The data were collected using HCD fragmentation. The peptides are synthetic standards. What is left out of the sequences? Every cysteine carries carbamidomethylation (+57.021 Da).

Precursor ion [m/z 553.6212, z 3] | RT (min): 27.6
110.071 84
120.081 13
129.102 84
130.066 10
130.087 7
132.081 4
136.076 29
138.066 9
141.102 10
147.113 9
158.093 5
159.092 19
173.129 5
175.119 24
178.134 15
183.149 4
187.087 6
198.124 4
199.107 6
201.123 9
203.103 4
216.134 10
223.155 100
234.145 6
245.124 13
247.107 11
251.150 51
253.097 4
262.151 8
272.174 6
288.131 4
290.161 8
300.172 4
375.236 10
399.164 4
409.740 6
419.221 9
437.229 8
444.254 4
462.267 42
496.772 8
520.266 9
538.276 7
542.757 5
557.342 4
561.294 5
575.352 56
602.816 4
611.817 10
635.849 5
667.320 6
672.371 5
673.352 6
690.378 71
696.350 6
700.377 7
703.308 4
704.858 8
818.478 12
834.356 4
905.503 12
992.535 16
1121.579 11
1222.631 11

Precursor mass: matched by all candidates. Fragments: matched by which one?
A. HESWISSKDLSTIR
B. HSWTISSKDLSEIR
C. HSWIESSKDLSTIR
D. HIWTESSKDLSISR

Answer: D
b and y ion matches: 1 for A, 1 for B, 1 for C and 21 for D.

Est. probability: 99%
Explained peaks:
110.071	H immonium
158.093	y1-NH3
159.092	W immonium
173.129	int. LS-CO
175.119	y1
198.124	int. SK-H2O
201.123	int. LS
216.134	int. SK
223.155	a2
245.124	y2-NH3
251.150	b2
262.151	y2
272.174	int. IW-CO
300.172	int. IW
375.236	y3
409.740	y7++
419.221	b3-H2O
437.229	b3
444.254	y4-H2O
462.267	y4
496.772	y9++
520.266	b4-H2O
538.276	b4
542.757	b9++
557.342	y5-H2O
561.294	y10++
575.352	y5
602.816	y11-H2O++
611.817	y11++
667.320	b5
672.371	y6-H2O
673.352	y6-NH3
690.378	y6
696.350	y12-NH3++
704.858	y12++
818.478	y7
905.503	y8
992.535	y9
1121.579	y10
1222.631	y11